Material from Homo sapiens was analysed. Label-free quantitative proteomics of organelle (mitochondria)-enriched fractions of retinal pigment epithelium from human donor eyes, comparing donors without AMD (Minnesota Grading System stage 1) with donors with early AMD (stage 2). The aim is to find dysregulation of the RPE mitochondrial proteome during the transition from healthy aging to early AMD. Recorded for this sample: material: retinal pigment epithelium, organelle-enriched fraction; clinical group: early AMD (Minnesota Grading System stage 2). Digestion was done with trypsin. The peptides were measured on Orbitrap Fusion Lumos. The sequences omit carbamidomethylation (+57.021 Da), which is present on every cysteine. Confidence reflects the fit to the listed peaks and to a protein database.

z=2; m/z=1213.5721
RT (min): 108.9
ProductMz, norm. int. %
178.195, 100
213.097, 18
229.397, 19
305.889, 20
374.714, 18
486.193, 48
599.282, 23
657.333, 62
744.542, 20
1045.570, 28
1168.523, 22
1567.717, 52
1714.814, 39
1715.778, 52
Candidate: NQNEIIFGLNDGYYGAPFEHK
P(correct): 0.90
Monoisotopic mass: 2425.1339 Da | Intensity explained: 47% | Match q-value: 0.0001 | Organism: Homo sapiens
Marked peaks:
* 486.19 = b4
* 599.28 = b5
* 657.33 = y5
* 1168.52 = y10
* 1567.72 = y14
* 1714.81 = y15